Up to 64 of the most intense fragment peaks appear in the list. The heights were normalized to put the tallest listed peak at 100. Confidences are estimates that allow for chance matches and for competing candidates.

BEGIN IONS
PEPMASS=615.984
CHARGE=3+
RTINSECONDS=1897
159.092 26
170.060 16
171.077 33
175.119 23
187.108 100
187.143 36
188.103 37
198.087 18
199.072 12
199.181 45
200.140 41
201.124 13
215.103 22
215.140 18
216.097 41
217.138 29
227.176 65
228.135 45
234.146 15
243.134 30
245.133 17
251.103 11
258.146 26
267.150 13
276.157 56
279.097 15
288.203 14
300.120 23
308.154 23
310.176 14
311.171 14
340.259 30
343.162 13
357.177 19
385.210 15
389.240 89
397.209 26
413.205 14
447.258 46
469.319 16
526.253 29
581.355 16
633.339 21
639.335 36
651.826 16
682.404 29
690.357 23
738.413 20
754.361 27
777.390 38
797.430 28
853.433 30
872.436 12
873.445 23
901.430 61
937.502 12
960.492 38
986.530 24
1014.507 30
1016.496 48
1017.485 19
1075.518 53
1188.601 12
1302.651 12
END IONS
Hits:
1. ESTIINLDYDTGHVLR (confidence 0.99)
Modified residues: none
Intensity explained: 16%
Bonds covered: 9 of 15
Measured neutral mass: 1844.930 Da
Order taken from the database: E1-I5, G12-V14
Ions assigned:
y9+	1075.518
y8+	960.492
y6+	682.404
y7+	797.430
y1+	175.119
b3-H2O+	300.120
y5+	581.355
y11++	651.826
y2+	288.203
b4-H2O+	413.205
y11+	1302.651
y10+	1188.601
b2-H2O+	199.072
Looks chimeric with: NTLFDLEYSK, charge 2, m/z 615.31; its peaks: b2+ 216.097, y2+ 234.146, y3+ 397.209, y4+ 526.253, y5+ 639.335, y6+ 754.361, y7+ 901.430

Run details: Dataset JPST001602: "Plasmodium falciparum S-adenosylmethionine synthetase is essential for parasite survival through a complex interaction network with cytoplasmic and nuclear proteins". Conditions of this sample: organism: Plasmodium falciparum; strain: NF54; extract: streptavidin pull-down of biotinylated proteins; method: nanoLC-MS/MS Orbitrap Exploris 480 DDA positive mode. Enzyme: trypsin. Peptide fragmentation: HCD.